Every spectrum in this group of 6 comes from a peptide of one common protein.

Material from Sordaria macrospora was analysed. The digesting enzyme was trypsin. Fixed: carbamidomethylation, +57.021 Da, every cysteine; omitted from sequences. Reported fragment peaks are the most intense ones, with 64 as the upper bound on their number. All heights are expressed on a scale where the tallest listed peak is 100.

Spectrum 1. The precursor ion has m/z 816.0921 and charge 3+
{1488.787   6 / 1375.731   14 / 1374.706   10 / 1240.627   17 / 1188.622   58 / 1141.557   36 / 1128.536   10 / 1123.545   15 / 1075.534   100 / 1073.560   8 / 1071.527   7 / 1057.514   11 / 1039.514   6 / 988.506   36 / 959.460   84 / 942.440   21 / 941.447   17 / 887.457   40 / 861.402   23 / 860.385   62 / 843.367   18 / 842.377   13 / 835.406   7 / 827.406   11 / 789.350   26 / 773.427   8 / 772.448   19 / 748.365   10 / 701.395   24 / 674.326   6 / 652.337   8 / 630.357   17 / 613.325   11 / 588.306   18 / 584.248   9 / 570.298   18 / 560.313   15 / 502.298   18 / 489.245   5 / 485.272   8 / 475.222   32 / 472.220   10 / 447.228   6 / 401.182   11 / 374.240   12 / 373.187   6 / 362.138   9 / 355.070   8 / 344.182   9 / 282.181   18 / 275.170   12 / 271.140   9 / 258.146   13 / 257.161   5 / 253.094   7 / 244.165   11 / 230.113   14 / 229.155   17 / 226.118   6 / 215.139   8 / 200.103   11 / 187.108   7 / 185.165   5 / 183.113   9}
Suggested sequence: QAAFAGQDAVISVISTDAAQQVQK (confidence 99%)
Peaks accounted for: y10 at 1075.53, b10 at 959.46, b9 at 860.39, y11 at 1188.62, y8 at 887.46, b12-H2O at 1141.56, y9 at 988.51, b8 at 789.35, y6 at 701.40, b10-NH3 at 942.44, y4 at 502.30, b9-NH3 at 843.37, y5 at 630.36, b10-H2O at 941.45, b13-H2O at 1240.63, b9-H2O at 842.38, y2-NH3 at 258.15, y3 at 374.24, y2 at 275.17, b4-NH3 at 401.18, y5-NH3 at 613.33, b2 at 200.10, b5-NH3 at 472.22, b3 at 271.14, y4-NH3 at 485.27, SV internal at 187.11, b7 at 674.33, y2-H2O at 257.16, b5 at 489.25

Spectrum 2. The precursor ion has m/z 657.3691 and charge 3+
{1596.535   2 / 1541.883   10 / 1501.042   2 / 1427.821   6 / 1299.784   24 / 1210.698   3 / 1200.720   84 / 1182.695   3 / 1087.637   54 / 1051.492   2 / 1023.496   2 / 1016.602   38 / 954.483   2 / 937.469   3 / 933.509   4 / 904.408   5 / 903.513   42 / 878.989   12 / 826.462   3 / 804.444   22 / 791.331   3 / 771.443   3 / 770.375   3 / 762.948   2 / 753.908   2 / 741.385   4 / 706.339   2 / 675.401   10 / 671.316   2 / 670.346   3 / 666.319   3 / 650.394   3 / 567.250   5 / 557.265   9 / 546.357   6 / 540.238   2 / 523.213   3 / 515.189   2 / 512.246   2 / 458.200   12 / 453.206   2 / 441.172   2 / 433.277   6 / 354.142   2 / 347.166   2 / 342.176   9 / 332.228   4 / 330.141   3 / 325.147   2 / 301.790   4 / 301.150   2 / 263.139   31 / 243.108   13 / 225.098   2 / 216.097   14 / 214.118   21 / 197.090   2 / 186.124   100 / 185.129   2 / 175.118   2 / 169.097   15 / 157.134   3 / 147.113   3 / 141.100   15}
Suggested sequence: NVSQNQVLAIVEELTGKK (confidence 99%)
Peaks accounted for: a2 at 186.12, y11 at 1200.72, y10 at 1087.64, y8 at 903.51, y9 at 1016.60, y12 at 1299.78, y7 at 804.44, b2 at 214.12, SQ internal at 216.10, QN internal at 243.11, y16++ at 878.99, SQNQ internal at 458.20, y6 at 675.40, y14 at 1541.88, NQV internal at 342.18, y13 at 1427.82, y5 at 546.36, y4 at 433.28, y3 at 332.23, y14++ at 771.44, y12++ at 650.39, LA-CO internal at 157.13, b7 at 770.38, SQN internal at 330.14, b9-NH3 at 937.47, y15-H2O++ at 826.46, y11-H2O at 1182.70, y1 at 147.11, LA internal at 185.13, b6 at 671.32, b9 at 954.48, b2-NH3 at 197.09, b3 at 301.15

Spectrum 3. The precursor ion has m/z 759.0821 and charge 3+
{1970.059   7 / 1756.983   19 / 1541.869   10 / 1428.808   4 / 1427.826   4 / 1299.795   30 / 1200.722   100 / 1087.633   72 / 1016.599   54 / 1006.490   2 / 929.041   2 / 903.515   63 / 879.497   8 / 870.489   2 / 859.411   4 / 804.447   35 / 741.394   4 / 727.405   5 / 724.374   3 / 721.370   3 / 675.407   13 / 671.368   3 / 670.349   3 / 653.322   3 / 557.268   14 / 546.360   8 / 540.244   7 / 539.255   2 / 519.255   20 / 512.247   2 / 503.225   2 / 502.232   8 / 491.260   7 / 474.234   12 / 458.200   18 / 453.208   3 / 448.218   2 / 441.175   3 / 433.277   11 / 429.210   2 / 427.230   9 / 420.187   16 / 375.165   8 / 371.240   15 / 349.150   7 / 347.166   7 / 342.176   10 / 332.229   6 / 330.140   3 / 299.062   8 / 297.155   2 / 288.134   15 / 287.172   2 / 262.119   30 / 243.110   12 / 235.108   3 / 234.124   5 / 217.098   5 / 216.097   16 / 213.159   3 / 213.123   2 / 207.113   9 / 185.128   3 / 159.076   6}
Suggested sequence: ASFNVSQNQVLAIVEELTGKK (confidence 99%)
Peaks accounted for: y11 at 1200.72, y10 at 1087.63, y8 at 903.52, y9 at 1016.60, y7 at 804.45, y12 at 1299.80, FN internal at 262.12, b5 at 519.26, y16 at 1756.98, SQNQ internal at 458.20, SQ internal at 216.10, b4 at 420.19, b3-H2O at 288.13, y6 at 675.41, QN internal at 243.11, y4 at 433.28, NQV internal at 342.18, SF-CO internal at 207.11, b5-NH3 at 502.23, y5 at 546.36, SFN internal at 349.15, a5 at 491.26, b2 at 159.08, y3 at 332.23, SF-H2O internal at 217.10, FN-CO internal at 234.12, SQN internal at 330.14, LA internal at 185.13, VL internal at 213.16, SF internal at 235.11, y16-NH3++ at 870.49, SFNV internal at 448.22, TGK internal at 287.17, NVSQ internal at 429.21

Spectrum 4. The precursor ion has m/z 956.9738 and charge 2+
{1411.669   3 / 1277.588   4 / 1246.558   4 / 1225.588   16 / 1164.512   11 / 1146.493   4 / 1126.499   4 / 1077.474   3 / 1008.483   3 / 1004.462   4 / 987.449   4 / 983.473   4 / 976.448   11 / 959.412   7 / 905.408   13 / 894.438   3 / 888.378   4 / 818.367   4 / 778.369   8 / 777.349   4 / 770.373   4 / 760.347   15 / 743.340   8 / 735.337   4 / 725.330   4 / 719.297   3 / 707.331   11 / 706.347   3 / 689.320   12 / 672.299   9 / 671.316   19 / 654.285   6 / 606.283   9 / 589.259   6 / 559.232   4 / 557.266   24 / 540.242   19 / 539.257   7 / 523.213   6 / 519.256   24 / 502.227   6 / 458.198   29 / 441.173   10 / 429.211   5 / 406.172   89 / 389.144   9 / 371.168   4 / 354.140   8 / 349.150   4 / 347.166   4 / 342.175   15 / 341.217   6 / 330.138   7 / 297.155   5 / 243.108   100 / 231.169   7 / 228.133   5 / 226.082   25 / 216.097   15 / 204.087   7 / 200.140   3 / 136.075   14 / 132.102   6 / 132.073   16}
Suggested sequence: NQYLSTASFNVSQNQVL (confidence 99%)
Peaks accounted for: b2 at 243.11, b3 at 406.17, SQNQ internal at 458.20, b2-NH3 at 226.08, b4 at 519.26, b11 at 1225.59, SQ internal at 216.10, NQV internal at 342.18, b7-H2O at 760.35, Imm-Y at 136.08, b6-H2O at 689.32, b6 at 707.33, b3-NH3 at 389.14, b5 at 606.28, b7 at 778.37, y2 at 231.17, SQN internal at 330.14, b4-NH3 at 502.23, b5-NH3 at 589.26, y3-H2O at 341.22, y1 at 132.10, NVSQ internal at 429.21, QV internal at 228.13, SFN internal at 349.15, QNQ internal at 371.17, b10 at 1126.50, QV-CO internal at 200.14

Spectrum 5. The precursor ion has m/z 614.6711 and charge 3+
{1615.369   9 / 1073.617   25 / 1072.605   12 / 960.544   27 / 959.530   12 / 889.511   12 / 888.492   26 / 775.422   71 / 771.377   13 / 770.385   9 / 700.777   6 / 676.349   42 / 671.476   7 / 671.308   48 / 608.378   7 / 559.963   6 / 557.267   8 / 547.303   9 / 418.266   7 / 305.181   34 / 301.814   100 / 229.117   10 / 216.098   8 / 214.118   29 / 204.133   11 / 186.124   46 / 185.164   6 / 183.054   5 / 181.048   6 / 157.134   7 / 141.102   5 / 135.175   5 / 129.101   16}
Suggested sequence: NVSQNQVLAIVEELTGK (confidence 99%)
Peaks accounted for: y7 at 775.42, b6 at 671.31, a2 at 186.12, y6 at 676.35, y3 at 305.18, b2 at 214.12, y8 at 888.49, y1-H2O at 129.10, y9 at 959.53, y10 at 1072.61, y2 at 204.13, VE internal at 229.12, b7 at 770.39, y5 at 547.30, SQ internal at 216.10, y4 at 418.27

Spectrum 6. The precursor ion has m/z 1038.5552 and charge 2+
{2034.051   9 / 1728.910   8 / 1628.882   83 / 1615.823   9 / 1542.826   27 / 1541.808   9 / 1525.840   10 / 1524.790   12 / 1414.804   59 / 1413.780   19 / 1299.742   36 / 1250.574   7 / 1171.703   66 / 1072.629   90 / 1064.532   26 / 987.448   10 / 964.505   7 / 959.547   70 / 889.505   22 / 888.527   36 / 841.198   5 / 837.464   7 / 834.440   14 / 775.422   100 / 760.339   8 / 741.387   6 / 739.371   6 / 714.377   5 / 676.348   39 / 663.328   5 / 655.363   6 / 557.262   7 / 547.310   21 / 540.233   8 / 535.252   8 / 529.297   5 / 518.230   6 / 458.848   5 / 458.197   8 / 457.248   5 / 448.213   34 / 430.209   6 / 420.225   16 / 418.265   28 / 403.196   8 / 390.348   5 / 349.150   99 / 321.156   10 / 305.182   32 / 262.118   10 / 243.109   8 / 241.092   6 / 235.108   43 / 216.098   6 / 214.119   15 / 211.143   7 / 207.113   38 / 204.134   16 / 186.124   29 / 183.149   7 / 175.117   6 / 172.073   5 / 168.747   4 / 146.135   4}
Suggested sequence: SFNVSQNQVLAIVEELTGK (confidence 99%)
Peaks accounted for: y7 at 775.42, b3 at 349.15, y10 at 1072.63, y15 at 1628.88, y9 at 959.55, y11 at 1171.70, b2 at 235.11, y6 at 676.35, a2 at 207.11, y12 at 1299.74, b4 at 448.21, y3 at 305.18, y2-H2O at 186.12, y4 at 418.27, y5 at 547.31, y13 at 1413.78, a4 at 420.23, y2 at 204.13, NV internal at 214.12, a3 at 321.16, b9-NH3 at 987.45, FN internal at 262.12, b7-NH3 at 760.34, QN internal at 243.11, SQNQ internal at 458.20, b5 at 535.25, b5-NH3 at 518.23, b4-H2O at 430.21, SQ internal at 216.10, y5-H2O at 529.30

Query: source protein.
NmrA-like domain-containing protein (SMACR_07474, A0A8S8ZJ84).

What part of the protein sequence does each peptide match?
QAAFAGQDAVISVISTDAAQQVQK (66-89), NQYLSTASFNVSQNQVL (206-222), ASFNVSQNQVLAIVEELTGKK (212-232), SFNVSQNQVLAIVEELTGK (213-231), NVSQNQVLAIVEELTGK (215-231), NVSQNQVLAIVEELTGKK (215-232).

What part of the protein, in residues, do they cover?
Covered: 51 of 312 residues = 16%.